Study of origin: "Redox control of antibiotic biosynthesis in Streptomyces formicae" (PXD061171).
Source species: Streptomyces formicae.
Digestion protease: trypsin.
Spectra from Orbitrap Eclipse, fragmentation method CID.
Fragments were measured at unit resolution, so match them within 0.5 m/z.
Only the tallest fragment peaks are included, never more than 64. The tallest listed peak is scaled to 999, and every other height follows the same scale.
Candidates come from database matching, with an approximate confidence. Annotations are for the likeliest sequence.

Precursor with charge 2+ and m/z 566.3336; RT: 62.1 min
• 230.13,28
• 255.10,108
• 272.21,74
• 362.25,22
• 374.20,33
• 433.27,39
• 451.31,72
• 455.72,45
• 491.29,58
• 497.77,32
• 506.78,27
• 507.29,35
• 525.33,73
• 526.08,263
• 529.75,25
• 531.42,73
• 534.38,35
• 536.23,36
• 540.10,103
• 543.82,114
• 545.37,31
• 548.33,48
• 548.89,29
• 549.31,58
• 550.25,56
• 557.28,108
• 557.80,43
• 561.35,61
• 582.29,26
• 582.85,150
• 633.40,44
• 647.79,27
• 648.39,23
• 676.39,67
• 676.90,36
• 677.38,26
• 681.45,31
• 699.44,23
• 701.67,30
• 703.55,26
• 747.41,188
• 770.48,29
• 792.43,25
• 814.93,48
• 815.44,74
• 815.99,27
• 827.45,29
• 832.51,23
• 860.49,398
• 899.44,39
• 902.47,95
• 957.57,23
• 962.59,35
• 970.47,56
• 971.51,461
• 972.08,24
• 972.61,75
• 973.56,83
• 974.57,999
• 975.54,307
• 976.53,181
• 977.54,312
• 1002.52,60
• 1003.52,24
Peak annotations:
y2 +PR 272.21
y5 +QWI 699.44
y6 +A 770.48
b1 +[TMTpro]-G 362.25
b2 +A 433.27
b3 +Q 561.35
b4 +W 747.41
b5 +I 860.49
b6 +P 957.57
y2-NH3 255.10
precursor-H2O++ 557.28
Sequences that fit:
#1 [TMTpro]-GAQWIPR [0.95]
Modified residues: a TMTpro tag on the N-terminus
Elemental formula: C46[13C]7H83N13[15N]2O12
Mass error: +0.5 ppm
Bond coverage: 6 of 6